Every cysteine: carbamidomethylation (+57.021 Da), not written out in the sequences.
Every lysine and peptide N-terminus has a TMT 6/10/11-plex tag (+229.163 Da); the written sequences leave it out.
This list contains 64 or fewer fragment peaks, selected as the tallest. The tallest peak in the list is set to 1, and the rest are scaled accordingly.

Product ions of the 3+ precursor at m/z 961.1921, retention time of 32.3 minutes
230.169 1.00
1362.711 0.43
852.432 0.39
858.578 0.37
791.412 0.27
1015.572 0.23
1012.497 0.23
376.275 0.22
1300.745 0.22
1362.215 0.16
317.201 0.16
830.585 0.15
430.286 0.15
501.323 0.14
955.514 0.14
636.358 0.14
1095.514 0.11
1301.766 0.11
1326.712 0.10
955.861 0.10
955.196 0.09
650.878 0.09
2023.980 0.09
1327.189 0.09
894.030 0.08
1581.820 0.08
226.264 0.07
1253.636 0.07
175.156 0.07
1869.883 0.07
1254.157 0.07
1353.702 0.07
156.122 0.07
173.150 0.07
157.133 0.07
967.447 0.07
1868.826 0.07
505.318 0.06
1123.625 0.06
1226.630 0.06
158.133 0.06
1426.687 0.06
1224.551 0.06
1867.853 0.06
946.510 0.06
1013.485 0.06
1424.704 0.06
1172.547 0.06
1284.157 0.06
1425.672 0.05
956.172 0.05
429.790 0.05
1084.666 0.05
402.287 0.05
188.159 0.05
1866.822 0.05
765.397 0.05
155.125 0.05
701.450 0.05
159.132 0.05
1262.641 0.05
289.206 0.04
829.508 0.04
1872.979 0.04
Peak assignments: 230.169 [intact tag], 852.432 [y5], 858.578 [b4], 791.412 [y9++], 1015.572 [b12++], 1012.497 [y13++], 376.275 [y1], 1300.745 [b8], 317.201 [b1], 830.585 [a4], 430.286 [b2], 501.323 [b3], 955.514 [precursor-NH3+++], 636.358 [y3], 1095.514 [y7], 955.196 [precursor-H2O+++], 650.878 [b8++], 2023.980 [y13], 894.030 [b10++], 1581.820 [y9], 1253.636 [b16++], 967.447 [y6], 505.318 [y2], 1226.630 [y15++], 1224.551 [y8], 429.790 [b4++], 1084.666 [b6], 402.287 [a2], 765.397 [y4], 289.206 [a1], 829.508 [b9++]
Plausible peptides: {"SLAKPETDKEQDSEMEK": "99%"}
PTMs: only the fixed ones | Monoisotopic mass: 2880.5562 Da | Mass error: -0.6 ppm | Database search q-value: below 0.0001 | From protein: Nuclear autoantigenic sperm protein (NASP, P49321) | Residues: 164-180 | Neutral mass: 2880.554 Da

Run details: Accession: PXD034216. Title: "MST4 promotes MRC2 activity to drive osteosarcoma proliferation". The sample was taken from Homo sapiens. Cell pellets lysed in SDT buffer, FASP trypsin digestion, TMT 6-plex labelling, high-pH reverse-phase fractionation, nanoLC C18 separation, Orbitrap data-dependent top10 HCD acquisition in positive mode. Recorded for this sample: strain: SaOS-2; material: osteosarcoma cells; tmt mix: MST4 overexpression and empty vector control, three replicates each. The peptides result from digestion with trypsin. Instrument: Orbitrap Fusion (fragmentation by HCD).